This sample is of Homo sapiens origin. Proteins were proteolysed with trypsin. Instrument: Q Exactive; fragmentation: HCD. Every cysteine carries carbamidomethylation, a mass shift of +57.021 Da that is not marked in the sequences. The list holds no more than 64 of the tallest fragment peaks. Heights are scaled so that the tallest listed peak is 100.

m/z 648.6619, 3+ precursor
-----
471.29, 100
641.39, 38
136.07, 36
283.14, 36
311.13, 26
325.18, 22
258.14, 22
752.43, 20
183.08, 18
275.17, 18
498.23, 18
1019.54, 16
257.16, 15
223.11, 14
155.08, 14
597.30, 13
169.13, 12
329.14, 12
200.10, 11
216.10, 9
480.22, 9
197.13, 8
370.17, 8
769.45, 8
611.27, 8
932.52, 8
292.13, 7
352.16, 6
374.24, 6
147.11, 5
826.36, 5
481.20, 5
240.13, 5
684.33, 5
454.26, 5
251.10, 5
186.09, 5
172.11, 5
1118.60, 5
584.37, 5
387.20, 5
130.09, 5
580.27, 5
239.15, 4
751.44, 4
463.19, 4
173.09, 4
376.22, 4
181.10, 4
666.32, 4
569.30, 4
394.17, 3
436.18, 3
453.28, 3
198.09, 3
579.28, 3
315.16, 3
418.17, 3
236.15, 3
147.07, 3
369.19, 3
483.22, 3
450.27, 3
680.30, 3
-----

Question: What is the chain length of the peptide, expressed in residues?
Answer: 18 residues long.

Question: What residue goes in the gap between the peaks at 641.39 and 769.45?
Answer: That is a gap of 128.06, so it matches glutamine (Q) (residue mass 128.06).

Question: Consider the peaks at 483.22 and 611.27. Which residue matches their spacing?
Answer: They sit 128.05 apart, and that matches glutamine (Q) (residue mass 128.06).

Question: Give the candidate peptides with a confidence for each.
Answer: EAQPGQSQVSYQGLPVQK 99%

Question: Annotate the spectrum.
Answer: 130.09 (y1-17) | 136.07 (imm(Y)) | 147.11 (y1) | 155.08 (int PG) | 169.13 (int PV-28) | 172.11 (int AQ-28) | 173.09 (a2) | 183.08 (b2-18) | 186.09 (int GQ) | 197.13 (int PV) | 198.09 (int QS-18) | 200.10 (int AQ) | 216.10 (int QS) | 223.11 (int SY-28) | 236.15 (y4^2+) | 251.10 (int SY) | 257.16 (y2-18) | 258.14 (y2-17) | 275.17 (y2) | 283.14 (int QPG) | 292.13 (int YQ) | 311.13 (b3-18) | 315.16 (int SQV) | 325.18 (int PVQ) | 329.14 (b3) | 370.17 (int PGQS) | 374.24 (y3) | 436.18 (int SYQG) | 453.28 (y4-18) | 454.26 (y4-17) | 471.29 (y4) | 483.22 (b5) | 498.23 (int PGQSQ) | 584.37 (y5) | 597.30 (int PGQSQV) | 611.27 (b6) | 641.39 (y6) | 680.30 (b7-18) | 752.43 (y7-17) | 769.45 (y7) | 826.36 (b8) | 932.52 (y8) | 1019.54 (y9)